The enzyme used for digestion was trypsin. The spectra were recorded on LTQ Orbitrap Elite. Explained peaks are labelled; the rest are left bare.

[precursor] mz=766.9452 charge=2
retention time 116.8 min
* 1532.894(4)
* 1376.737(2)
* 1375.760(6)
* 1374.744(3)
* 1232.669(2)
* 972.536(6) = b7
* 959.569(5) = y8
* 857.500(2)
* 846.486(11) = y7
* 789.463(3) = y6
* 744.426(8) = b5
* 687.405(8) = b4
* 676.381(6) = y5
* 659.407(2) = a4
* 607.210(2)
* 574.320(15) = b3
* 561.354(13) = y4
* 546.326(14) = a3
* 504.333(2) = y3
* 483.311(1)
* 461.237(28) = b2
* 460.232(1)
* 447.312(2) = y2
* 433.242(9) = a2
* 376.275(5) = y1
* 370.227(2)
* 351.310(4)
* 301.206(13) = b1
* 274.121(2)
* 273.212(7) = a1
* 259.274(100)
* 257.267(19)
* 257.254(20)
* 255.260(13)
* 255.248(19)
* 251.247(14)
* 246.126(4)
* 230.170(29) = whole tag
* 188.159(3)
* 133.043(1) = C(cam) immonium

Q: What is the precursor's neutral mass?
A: M = (m/z − 1.00728) × 2 = 1531.876 Da.

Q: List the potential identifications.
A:
1) [+229.1629]-AC[+57.0215]IIGLDGGAK[+229.1629] | almost certain

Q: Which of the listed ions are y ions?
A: y1, y2, y3, y4, y5, y6, y7 and y8.

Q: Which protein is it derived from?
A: Profilin (MGAL_10B051314, A0A8B6E3S0), residues 100 to 110 (not unique: other genes encoding it, 2).

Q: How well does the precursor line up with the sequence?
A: Computed m/z 766.9472, giving -2.6 ppm error.